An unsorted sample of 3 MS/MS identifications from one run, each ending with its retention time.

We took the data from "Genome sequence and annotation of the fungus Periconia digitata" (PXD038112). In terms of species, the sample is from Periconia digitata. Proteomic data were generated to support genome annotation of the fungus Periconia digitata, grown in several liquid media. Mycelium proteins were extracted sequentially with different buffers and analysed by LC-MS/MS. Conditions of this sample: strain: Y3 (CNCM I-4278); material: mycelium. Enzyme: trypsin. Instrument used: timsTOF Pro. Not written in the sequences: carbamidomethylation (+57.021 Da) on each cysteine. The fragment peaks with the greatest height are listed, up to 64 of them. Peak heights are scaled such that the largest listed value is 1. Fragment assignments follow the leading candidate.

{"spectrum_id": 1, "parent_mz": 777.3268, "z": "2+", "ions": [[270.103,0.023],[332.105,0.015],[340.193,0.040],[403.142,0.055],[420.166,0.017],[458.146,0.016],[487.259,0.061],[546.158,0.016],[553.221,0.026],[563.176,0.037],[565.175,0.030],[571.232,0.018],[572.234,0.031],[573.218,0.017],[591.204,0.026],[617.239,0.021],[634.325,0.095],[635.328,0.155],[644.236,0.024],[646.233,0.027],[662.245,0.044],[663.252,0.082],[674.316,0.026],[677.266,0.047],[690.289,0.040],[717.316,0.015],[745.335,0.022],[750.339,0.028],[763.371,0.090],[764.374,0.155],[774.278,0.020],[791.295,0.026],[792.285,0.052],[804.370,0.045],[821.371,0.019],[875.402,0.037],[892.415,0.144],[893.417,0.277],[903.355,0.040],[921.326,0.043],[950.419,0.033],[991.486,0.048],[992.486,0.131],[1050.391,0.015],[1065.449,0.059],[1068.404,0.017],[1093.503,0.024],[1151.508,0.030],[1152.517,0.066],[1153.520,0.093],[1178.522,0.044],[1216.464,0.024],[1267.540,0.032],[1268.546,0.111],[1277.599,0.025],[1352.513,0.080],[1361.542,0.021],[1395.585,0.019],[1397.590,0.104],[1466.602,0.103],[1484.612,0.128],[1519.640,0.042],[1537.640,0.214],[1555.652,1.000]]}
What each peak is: 340.193 (y3), 487.259 (y4), 634.325 (y5), 763.371 (y6), 892.415 (y7), 991.486 (y8), 1151.508 (y9), 1395.585 (y11), 403.142 (b4), 563.176 (b5), 662.245 (b6), 791.295 (b7), 270.103 (b3-H2O), 644.236 (b6-H2O)
Assignment: ASEDCVEEFFHLA (confidence 99%)
Eluted at 37.9 min

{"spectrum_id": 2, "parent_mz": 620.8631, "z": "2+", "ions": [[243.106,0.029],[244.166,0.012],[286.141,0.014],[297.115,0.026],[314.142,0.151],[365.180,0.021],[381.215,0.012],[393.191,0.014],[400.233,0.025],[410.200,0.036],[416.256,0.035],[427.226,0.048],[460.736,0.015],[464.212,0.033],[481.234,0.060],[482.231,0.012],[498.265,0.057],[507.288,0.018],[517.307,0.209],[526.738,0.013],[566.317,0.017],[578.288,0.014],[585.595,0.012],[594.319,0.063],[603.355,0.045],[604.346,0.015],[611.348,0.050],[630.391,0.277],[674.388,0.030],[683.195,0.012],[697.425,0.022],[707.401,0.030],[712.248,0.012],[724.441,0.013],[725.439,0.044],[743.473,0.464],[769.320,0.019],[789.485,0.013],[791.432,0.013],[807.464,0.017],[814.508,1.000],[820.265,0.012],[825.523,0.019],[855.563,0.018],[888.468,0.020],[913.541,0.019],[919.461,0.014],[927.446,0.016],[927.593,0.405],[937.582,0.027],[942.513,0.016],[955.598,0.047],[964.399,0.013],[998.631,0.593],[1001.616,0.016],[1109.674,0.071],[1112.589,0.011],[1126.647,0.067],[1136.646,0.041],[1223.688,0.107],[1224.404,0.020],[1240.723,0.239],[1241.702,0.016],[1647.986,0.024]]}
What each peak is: 416.256 (y4), 517.307 (y5), 630.391 (y6), 743.473 (y7), 814.508 (y8), 927.593 (y9), 998.631 (y10), 243.106 (b2), 314.142 (b3), 427.226 (b4), 498.265 (b5), 611.348 (b6), 724.441 (b7), 1109.674 (y11-NH3), 297.115 (b3-NH3), 410.200 (b4-NH3), 481.234 (b5-NH3), 594.319 (b6-NH3), 707.401 (b7-NH3), 807.464 (b8-H2O), 1240.723 (prec)
Assignment: NQAIALLTIGAR (confidence 99%)
Eluted at 32.6 min

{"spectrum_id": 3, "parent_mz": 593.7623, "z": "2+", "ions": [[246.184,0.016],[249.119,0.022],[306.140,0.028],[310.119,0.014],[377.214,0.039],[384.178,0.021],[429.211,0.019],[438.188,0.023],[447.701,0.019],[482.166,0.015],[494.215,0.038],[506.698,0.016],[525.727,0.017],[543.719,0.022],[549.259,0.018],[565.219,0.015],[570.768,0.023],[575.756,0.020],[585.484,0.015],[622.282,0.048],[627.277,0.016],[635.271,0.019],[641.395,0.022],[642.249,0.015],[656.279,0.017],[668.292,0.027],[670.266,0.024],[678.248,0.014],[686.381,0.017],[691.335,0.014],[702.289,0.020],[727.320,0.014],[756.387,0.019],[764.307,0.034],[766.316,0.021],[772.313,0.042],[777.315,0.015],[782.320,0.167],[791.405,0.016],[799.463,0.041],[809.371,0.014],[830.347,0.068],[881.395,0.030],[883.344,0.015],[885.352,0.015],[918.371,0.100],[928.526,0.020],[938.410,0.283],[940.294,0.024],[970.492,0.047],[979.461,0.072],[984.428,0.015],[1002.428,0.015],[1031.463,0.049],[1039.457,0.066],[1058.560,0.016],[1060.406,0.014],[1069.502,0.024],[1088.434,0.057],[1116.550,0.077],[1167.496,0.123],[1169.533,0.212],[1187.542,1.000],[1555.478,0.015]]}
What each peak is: 384.178 (y3), 622.282 (y5), 782.320 (y6), 881.395 (y7), 938.410 (y8), 1039.457 (y9), 249.119 (b2), 306.140 (b3), 702.289 (b6), 918.371 (b8), 1031.463 (b9), 764.307 (y6-H2O)
Assignment: FTGVCHTDLH (confidence 99%)
Eluted at 12.0 min